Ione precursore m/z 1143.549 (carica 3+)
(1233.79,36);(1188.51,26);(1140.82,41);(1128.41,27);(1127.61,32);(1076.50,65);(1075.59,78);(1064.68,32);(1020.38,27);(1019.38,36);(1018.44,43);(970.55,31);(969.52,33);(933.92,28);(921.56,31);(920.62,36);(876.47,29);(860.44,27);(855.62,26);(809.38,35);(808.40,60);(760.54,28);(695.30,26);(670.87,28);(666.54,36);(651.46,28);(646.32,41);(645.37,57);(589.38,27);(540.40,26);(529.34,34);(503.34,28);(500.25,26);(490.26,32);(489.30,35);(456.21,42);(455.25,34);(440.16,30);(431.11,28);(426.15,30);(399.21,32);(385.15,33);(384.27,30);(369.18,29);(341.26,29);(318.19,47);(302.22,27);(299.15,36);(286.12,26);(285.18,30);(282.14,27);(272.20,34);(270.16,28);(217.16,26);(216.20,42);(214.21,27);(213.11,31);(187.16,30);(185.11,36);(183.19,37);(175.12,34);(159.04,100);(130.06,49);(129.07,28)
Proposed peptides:
  WLQEHGVTIWDEWASETGDLGPIYGVQWR (high, 90%)
PTMs: none
Formula: C159H222N40O46
Explained intensity: 29%
Bond coverage: 9 of 28
Ions assigned:
159.04 Imm-W
1075.59 y9
1076.50 y9 isotope
808.40 y6
645.37 y5
1018.44 y8
489.30 y3
809.38 y6 isotope
175.12 y1
272.20 a2
1064.68 b9
876.47 b14^2+
282.14 b2-18
1188.51 y10

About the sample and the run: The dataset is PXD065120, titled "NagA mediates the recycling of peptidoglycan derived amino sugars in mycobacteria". The sample under study is from Mycolicibacterium smegmatis. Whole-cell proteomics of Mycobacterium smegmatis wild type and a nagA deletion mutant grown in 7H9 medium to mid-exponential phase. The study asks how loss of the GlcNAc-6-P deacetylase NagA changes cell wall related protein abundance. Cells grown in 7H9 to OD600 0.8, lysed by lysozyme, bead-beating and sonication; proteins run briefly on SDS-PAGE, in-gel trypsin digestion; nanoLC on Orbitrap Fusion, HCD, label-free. Conditions of this sample: material: whole cells; medium: Middlebrook 7H9; time: mid-exponential phase (OD600 0.8); genotype: nagA deletion mutant. Proteolysis: trypsin. Tandem mass spectra were obtained on Orbitrap Fusion. Fragment m/z values are accurate only to about 0.5.